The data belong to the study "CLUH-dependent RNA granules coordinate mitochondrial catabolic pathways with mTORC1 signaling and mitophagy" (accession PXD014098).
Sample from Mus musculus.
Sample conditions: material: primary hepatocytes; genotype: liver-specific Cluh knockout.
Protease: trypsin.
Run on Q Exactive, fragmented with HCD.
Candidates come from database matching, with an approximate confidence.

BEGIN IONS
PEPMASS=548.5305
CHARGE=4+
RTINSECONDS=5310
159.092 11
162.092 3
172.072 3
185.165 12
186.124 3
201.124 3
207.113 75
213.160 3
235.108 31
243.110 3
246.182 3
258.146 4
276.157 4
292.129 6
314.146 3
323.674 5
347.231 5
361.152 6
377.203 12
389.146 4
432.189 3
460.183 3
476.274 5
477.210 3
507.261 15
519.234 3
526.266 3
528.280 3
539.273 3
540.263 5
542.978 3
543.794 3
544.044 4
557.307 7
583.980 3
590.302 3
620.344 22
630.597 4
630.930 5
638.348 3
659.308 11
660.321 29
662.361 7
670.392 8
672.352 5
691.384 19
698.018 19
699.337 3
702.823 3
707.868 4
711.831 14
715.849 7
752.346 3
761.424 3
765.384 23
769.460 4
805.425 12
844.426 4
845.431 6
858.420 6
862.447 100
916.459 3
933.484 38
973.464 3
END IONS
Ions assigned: y2 +EK at 276.157, y3 +T at 377.203, y4 +V at 476.274, y12++ at 711.831, y17+++ at 660.321, y18+++ +L at 698.018, b2 +VL at 213.160, b7 at 769.460, b12++ at 672.352, b13++ +A at 707.868, b14++ +D at 765.384, b15++ +W at 858.420, y2-H2O at 258.146, y12-H2O++ at 702.823, a2 at 185.165, imm(W) at 159.092
Rank 1: VLVRVSDERSSDADWVTEK [almost certain]
Formula: C93H151N27O34
Calculated monoisotopic mass: 2190.0917 Da
Precursor error: +0.6 ppm
Explained intensity: 25%
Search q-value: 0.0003
Observed mass: 2190.093 Da